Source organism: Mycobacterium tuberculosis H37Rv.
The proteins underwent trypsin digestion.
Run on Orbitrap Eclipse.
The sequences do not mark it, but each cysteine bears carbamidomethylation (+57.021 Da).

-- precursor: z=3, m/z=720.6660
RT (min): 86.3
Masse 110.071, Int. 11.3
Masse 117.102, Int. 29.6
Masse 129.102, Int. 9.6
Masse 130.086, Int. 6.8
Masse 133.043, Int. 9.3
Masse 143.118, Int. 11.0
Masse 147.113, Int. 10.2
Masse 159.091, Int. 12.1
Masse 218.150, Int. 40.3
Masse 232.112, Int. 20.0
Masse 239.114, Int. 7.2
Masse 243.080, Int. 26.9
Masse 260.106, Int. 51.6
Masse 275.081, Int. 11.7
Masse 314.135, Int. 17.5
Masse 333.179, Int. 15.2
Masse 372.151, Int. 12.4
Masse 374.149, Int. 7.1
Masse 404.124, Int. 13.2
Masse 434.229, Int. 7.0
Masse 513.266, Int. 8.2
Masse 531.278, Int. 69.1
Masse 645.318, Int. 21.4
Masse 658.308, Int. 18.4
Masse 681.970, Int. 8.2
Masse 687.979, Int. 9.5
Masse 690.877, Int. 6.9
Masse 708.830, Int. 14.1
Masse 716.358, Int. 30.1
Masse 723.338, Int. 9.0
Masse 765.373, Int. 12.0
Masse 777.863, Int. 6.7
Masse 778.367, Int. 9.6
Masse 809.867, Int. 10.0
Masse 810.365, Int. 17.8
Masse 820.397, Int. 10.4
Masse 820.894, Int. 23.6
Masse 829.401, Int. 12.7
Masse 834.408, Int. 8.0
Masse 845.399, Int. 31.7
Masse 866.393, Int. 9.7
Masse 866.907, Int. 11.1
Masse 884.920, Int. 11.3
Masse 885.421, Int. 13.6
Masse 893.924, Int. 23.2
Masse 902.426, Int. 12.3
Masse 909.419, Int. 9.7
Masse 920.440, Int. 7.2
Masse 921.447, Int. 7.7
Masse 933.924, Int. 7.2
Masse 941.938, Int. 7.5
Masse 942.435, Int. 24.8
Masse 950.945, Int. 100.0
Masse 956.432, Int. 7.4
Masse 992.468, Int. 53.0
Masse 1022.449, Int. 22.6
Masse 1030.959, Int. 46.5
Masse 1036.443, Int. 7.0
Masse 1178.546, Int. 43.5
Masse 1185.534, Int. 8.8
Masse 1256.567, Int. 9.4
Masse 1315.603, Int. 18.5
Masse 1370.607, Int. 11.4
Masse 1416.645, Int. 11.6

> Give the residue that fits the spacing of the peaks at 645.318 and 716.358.
The difference is 71.040, which corresponds to alanine (A), residue mass 71.037.

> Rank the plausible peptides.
{"VCNEQLTHWFEANPTDAK": "very strong"}

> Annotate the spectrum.
y1+ at 147.113, y2+ at 218.150, y3+ at 333.179, y4+ at 434.229, y5+ at 531.278, y6+ at 645.318, y7+ at 716.358, y8+ at 845.399, y9+ at 992.468, y10+ at 1178.546, y12+ at 1416.645, y12++ at 708.830, y13++ at 765.373, y14++ at 829.401, y15++ at 893.924, y16++ at 950.945, y17++ at 1030.959, b2+ at 260.106, b3+ at 374.149, y1-H2O+ at 129.102, y1-NH3+ at 130.086, y5-H2O+ at 513.266, y14-H2O++ at 820.397, y14-NH3++ at 820.894, y15-H2O++ at 884.920, y16-H2O++ at 941.938, y16-NH3++ at 942.435, y17-NH3++ at 1022.449, a2+ at 232.112, int TH at 239.114, int CN at 275.081, int PTD at 314.135, int NEQ at 372.151, int CNE at 404.124, immonium H at 110.071, immonium C(cam) at 133.043, immonium W at 159.091, y15-H2O++ iso1 at 885.421

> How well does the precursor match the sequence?
Theory gives m/z 720.6653; the error is then +0.9 ppm.

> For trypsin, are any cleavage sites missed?
None.

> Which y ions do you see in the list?
y1, y2, y3, y4, y5, y6, y7, y8, y9, y10, y12, y13, y14, y15, y16 and y17.